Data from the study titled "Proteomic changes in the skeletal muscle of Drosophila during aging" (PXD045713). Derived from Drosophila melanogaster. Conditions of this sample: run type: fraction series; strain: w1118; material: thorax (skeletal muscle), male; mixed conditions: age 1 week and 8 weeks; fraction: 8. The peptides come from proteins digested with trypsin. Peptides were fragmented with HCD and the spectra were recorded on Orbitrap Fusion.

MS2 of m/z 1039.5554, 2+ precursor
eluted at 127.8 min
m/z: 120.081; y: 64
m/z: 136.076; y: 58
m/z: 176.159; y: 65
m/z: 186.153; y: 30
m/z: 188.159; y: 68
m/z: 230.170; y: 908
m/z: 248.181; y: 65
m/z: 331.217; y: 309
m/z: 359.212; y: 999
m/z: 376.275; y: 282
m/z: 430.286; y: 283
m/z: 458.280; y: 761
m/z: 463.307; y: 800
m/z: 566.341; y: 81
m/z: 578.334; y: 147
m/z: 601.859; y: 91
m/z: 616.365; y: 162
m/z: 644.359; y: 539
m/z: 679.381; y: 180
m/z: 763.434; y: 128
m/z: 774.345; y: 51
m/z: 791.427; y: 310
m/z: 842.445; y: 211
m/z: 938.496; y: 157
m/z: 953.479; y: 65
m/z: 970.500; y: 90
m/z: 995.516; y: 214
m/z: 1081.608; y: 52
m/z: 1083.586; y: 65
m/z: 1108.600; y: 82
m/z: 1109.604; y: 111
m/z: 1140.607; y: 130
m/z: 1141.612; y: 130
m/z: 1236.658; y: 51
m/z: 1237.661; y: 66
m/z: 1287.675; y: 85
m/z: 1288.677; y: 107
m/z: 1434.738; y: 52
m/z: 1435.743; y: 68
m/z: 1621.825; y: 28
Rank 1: (tmt)-EVWFFGLQYTDSK(tmt)
Estimated confidence: 99%
Modified residues: a TMT 6/10/11-plex tag on the N-terminus and a TMT 6/10/11-plex tag on K13
Molecular formula: C94[13C]8H146N18[15N]2O26
Error: +1.7 ppm
Share of listed intensity explained: 93%
Cleavages seen: 12 of 12
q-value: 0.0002
Measured neutral mass: 2077.096 Da
Order not fixed by the main ion series: none
Annotation: 120.08 immonium F, 136.08 immonium Y, 230.17 whole tag, 331.22 a1, 359.21 b1, 376.28 y1, 430.29 a2, 458.28 b2, 463.31 y2, 578.33 y3, 616.37 a3, 644.36 b3, 679.38 y4, 763.43 a4, 791.43 b4, 842.45 y5, 938.50 b5, 953.48 y6-NH3, 970.50 y6, 995.52 b6, 1083.59 y7, 1108.60 b7, 1109.60 b7 iso1, 1140.61 y8, 1141.61 y8 iso1, 1236.66 b8, 1237.66 b8 iso1, 1287.68 y9, 1288.68 y9 iso1, 1434.74 y10, 1435.74 y10 iso1